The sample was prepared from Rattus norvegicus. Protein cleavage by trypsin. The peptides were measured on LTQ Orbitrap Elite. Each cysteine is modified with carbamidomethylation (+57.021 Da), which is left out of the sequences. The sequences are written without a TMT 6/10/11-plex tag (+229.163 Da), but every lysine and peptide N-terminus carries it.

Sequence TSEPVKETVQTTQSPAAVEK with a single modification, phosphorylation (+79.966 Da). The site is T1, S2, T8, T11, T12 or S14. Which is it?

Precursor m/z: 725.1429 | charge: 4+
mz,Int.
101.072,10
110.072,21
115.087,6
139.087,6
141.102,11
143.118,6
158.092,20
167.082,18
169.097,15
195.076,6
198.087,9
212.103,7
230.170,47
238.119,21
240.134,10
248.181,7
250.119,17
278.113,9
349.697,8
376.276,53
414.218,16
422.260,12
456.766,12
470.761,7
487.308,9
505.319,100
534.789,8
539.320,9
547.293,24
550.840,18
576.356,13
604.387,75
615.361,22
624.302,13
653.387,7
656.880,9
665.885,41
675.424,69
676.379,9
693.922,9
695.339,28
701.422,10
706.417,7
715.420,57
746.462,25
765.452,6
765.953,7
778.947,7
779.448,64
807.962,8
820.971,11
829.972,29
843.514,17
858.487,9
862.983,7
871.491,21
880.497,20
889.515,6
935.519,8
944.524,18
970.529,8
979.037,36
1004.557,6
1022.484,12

S14 is the modified position, so the peptide reads TSEPVKETVQTTQS(+79.97)PAAVEK. The observation of b(12)++ at 880.497 and b(13)++ at 944.524 is consistent with S14 and inconsistent with T12. Judged by b(11)++ at 829.972, b(12)++ at 880.497 and b(13)++ at 944.524, the fit is to S14 and not to T11. What is seen for b(8)++ at 665.885, b(9)++ at 715.420 and b(10)++ at 779.448 fits S14 and does not fit T8.

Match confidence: 0.95
Interpreted peaks: y(2) (505.32), y(3) (604.39), y(4) (675.42), b(10)++ (779.45), b(9)++ (715.42), y(1) (376.28), tag ion (230.17), b(8)++ (665.89), b(14)-H3PO4++ (979.04), b(11)++ (829.97), y(5) (746.46), b(3) (547.29), b(7)++ (615.36), b(12)-H2O++ (871.49), b(12)++ (880.50), b(13)++ (944.52), b(6)++ (550.84), y(6) (843.51), internal PA (169.10), y(6)++ (422.26), b(11)-H2O++ (820.97), internal PA-CO (141.10), Imm-Q (101.07), internal PAA (240.13), y(2)-H2O (487.31), b(8)-H2O++ (656.88), b(13)-H2O++ (935.52), b(9)-H2O++ (706.42)